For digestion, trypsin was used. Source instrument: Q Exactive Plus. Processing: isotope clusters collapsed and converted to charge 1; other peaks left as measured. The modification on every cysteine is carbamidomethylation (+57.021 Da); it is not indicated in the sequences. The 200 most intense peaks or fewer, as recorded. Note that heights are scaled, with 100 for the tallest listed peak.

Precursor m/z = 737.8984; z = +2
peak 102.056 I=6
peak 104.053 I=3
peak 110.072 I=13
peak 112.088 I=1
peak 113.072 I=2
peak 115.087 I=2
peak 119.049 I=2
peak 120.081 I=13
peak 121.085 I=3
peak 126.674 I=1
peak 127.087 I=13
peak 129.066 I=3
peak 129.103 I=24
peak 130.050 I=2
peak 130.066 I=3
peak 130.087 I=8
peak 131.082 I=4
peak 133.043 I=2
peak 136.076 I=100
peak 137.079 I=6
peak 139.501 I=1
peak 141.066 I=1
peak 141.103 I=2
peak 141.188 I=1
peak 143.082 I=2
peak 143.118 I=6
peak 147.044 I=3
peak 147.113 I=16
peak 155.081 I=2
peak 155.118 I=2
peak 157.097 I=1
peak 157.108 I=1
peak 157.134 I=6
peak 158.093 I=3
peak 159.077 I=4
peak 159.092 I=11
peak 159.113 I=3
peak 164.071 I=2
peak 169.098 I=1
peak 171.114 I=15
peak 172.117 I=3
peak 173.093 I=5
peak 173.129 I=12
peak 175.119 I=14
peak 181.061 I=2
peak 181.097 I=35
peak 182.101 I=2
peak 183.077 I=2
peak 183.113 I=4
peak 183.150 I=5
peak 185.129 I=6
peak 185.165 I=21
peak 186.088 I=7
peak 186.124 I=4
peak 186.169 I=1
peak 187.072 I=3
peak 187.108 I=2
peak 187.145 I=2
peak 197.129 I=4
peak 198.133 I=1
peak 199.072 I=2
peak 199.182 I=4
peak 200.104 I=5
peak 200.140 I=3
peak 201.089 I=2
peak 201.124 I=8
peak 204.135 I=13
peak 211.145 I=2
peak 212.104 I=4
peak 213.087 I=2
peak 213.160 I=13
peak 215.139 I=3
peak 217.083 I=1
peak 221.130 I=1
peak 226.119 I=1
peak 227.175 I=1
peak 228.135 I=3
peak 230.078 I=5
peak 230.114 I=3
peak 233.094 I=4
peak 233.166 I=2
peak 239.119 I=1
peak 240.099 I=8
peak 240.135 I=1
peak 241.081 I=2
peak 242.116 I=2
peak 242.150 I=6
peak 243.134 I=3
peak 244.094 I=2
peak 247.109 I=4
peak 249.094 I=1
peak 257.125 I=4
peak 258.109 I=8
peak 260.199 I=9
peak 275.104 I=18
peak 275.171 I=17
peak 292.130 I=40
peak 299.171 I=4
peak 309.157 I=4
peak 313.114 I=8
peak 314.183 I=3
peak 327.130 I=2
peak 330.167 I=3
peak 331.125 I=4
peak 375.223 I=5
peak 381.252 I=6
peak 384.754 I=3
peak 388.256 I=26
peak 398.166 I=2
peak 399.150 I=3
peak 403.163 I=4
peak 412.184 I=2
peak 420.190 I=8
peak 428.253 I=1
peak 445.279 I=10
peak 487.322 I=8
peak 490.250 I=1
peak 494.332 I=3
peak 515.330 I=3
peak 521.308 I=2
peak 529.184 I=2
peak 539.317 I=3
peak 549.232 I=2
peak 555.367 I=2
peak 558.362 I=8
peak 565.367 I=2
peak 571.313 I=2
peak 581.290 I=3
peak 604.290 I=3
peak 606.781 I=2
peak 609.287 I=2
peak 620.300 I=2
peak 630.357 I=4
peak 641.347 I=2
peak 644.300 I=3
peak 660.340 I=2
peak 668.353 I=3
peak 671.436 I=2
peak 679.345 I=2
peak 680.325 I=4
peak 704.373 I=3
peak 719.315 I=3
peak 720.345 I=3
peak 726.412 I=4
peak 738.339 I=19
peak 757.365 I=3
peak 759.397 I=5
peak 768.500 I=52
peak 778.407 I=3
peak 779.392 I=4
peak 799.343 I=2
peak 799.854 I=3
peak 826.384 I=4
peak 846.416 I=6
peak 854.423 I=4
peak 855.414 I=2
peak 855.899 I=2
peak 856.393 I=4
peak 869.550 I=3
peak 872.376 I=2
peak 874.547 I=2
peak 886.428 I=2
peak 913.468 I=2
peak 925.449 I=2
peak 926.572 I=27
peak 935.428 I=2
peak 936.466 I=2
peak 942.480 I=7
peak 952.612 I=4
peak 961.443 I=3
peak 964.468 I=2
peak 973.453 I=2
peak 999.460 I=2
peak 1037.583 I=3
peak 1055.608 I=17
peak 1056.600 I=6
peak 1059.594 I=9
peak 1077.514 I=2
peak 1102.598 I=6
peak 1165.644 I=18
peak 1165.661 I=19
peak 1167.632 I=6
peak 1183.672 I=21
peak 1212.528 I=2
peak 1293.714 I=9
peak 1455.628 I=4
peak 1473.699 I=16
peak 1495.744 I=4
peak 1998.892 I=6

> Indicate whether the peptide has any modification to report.
None.

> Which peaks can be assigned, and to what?
147.113  y1 +K
204.135  y2 +G
275.171  y3 +A
388.256  y4 +I
487.322  y5 +V
558.362  y6 +A
768.500  y8 +PL
384.754  y8^2
869.550  y9 +T
926.572  y10 +G
1055.608  y11 +E
1183.672  y12 +Q
292.130  b2 +YQ
420.190  b3 +Q
549.232  b4 +E
129.103  y1-18
130.087  y1-17
186.124  y2-18
187.108  y2-17
1165.661  y12-18
1293.714  y13-18
275.104  b2-17
403.163  b3-17
129.066  internal AG
131.082  internal GT-28
141.066  internal GT-18
143.118  internal AV-28
157.134  internal LA-28
159.077  internal GT
171.114  internal AV
183.150  internal PL-28
185.129  internal LA
185.165  internal VI-28
187.072  internal EG
211.145  internal PL
213.160  internal VI
230.114  internal QE-28
240.099  internal QE-18
242.150  internal IAG
257.125  internal QQ
258.109  internal QE
381.252  internal PLAV
494.332  internal PLAVI
102.056  immonium E
136.076  immonium Y
137.079  immonium Y 13C
172.117  internal AV 13C
186.169  internal VI-28 13C

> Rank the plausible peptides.
YQQEGTPLAVIAGK
Estimated confidence: 0.99

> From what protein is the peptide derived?
Aconitate hydratase (acnA, A0AA42R196), residues 757 to 770 (other genes whose proteins hold it: 2).